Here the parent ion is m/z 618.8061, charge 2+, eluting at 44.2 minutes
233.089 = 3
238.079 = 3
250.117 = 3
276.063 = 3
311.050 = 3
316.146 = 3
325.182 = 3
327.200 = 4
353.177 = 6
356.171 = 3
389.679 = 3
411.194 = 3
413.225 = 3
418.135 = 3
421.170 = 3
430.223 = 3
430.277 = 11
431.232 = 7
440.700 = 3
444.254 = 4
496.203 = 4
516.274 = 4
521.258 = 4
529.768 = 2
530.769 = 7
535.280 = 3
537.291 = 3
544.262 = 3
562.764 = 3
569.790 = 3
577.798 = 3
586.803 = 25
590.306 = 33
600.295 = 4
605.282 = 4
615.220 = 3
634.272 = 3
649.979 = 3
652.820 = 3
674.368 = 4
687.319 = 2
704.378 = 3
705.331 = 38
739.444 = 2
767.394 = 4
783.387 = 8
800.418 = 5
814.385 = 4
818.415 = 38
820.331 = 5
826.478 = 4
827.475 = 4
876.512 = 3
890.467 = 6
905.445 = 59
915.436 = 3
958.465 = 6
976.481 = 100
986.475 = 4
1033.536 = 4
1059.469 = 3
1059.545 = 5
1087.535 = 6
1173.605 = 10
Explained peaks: 276.063 is int. DC[Carbamidomethyl] | 316.146 is int. SLD | 418.135 is int. DC[Carbamidomethyl]AA | 430.277 is y4 | 586.803 is precursor-CH4SO++ | 590.306 is y5 | 687.319 is y6-H2O | 705.331 is y6 | 818.415 is y7 | 905.445 is y8 | 958.465 is y9-H2O | 976.481 is y9
Leading candidate: LM[Oxidation]ASLDC[Carbamidomethyl]AALR
Confidence: very strong
PTMs: oxidation on M2 and carbamidomethylation on C7 | Monoisotopic mass: 1235.6002 Da | Mass error: -2.1 ppm | Share of listed intensity explained: 62% | Cleavages seen: 6 of 10 | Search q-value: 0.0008 | Order taken from the database: L1-M2, A8-R11

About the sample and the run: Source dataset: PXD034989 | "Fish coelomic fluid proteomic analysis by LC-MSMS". The digesting enzyme was trypsin. Acquisition instrument: timsTOF Pro.